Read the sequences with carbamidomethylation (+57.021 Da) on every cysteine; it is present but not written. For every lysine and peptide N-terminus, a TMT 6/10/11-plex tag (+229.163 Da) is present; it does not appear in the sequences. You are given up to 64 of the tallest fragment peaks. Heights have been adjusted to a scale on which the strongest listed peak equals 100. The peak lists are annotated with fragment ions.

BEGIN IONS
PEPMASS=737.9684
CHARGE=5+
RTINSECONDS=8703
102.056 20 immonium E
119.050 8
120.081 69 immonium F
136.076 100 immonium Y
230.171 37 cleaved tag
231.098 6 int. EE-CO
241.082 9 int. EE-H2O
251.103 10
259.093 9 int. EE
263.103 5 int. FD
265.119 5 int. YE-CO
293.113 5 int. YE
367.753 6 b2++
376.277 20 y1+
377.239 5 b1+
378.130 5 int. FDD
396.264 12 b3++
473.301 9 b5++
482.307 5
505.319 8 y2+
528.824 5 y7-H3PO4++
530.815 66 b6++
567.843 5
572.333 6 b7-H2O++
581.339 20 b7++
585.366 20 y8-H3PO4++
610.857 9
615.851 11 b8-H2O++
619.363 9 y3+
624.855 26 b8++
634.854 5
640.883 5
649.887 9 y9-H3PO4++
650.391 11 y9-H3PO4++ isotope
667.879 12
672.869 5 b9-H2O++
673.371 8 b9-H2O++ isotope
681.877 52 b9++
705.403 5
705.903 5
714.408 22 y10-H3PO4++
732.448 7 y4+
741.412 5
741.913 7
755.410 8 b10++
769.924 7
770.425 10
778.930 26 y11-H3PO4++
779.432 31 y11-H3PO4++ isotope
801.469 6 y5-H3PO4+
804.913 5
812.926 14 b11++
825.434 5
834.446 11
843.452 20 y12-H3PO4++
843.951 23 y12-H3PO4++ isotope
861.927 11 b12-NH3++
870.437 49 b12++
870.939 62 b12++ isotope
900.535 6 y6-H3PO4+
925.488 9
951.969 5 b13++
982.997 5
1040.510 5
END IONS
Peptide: FKGPGDTSNFDDYEEEEIRVS(+79.97)INEK [0.99]
Molecular formula: C150[13C]12H249N35[15N]3O57P; Theoretical neutral mass: 3684.7805 Da; Backbone bonds with an ion: 16 of 24; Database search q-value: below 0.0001; Taxon: Mus musculus; Residues whose order the peaks leave open: P4-G5, E14-S21

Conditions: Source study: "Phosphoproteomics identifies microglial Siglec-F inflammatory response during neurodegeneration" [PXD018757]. Organism: Mus musculus. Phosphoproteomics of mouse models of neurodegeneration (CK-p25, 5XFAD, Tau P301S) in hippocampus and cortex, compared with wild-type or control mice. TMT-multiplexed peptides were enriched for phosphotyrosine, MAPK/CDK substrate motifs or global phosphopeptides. Conditions of this sample: method: TMT labelled, phosphopeptide enrichment, LC-MS/MS. The proteins were cleaved with trypsin. Fragmentation: HCD.